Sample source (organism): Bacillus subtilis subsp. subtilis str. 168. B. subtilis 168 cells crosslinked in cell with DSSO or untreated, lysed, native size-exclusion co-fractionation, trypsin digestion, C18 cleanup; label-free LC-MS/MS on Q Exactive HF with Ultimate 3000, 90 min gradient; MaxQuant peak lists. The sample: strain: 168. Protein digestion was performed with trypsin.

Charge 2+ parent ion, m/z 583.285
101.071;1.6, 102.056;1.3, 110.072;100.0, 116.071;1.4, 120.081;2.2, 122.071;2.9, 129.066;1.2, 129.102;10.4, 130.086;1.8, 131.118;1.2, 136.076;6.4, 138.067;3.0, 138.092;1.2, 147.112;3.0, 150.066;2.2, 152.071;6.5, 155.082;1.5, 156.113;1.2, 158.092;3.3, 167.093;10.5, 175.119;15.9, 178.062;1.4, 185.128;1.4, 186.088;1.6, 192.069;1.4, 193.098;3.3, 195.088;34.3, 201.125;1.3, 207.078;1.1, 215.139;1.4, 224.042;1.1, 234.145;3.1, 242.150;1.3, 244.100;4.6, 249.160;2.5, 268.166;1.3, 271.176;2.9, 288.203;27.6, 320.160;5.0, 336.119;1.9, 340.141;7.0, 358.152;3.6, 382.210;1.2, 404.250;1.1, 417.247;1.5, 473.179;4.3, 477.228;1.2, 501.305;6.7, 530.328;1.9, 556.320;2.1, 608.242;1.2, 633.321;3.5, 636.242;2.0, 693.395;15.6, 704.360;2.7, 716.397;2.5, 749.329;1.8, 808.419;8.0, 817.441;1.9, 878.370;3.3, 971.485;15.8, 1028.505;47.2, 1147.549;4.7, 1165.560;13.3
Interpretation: HGYDYIEIR - high, 99%
Mods: none
Chemical formula: C53H76N14O16
Calculated monoisotopic mass: 1164.5564 Da
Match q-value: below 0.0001
Source protein: Inosose isomerase (iolI, P42419)
Measured neutral mass: 1164.555 Da
Order not shown by the fragments: none
Fragment matches:
y(1)	175.119
y(2)	288.203
y(3)	417.247
y(4)	530.328
y(5)	693.395
y(6)	808.419
y(7)	971.485
y(8)	1028.505
b(2)	195.088
b(3)	358.152
b(4)	473.179
b(5)	636.242
b(6)	749.329
b(7)	878.370
y(1)-NH3	158.092
y(2)-NH3	271.176
b(3)-H2O	340.141
a(2)	167.093
precursor	1165.560
int GYD	336.119
imm(E)	102.056
imm(H)	110.072
imm(Y)	136.076